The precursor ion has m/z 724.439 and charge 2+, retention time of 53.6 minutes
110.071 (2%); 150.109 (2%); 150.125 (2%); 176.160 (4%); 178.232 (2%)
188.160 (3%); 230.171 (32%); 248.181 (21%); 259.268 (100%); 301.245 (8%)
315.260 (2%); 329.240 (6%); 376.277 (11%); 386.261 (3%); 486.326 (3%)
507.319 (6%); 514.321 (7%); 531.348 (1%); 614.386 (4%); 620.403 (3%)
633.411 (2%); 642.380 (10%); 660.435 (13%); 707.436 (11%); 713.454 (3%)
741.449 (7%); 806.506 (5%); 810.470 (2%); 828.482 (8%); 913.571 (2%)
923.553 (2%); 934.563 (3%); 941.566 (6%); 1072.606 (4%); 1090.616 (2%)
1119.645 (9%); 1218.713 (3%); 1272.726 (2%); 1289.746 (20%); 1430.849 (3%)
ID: (tmt)-VGQQVSLMK(tmt) (confidence 0.99)
Molecular formula: C58[13C]8H116N14[15N]2O17S | Matched intensity: 45% | Bond coverage: 8 of 8 | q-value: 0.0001 | Observed mass: 1446.863 Da
Ion assignments: 230.17 cleaved tag | 301.25 a1 | 329.24 b1 | 376.28 y1 | 386.26 b2 | 486.33 a3 | 507.32 y2 | 514.32 b3 | 614.39 a4 | 620.40 y3 | 642.38 b4 | 707.44 y4 | 713.45 a5 | 741.45 b5 | 806.51 y5 | 810.47 b6-H2O | 828.48 b6 | 913.57 a7 | 923.55 b7-H2O | 934.56 y6 | 941.57 b7 | 1072.61 b8 | 1119.65 y8

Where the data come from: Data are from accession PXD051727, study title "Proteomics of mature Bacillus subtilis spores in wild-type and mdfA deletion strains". The specimen is from Bacillus subtilis PY79. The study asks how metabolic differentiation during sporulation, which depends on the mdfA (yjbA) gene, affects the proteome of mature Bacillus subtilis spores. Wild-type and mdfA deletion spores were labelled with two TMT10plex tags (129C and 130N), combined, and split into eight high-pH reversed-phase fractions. The sample: strain: PY79; material: mature spores; extract: high pH reversed-phase peptide fraction; fraction: 6. Proteins were cut into peptides with trypsin. Recorded on Orbitrap Fusion.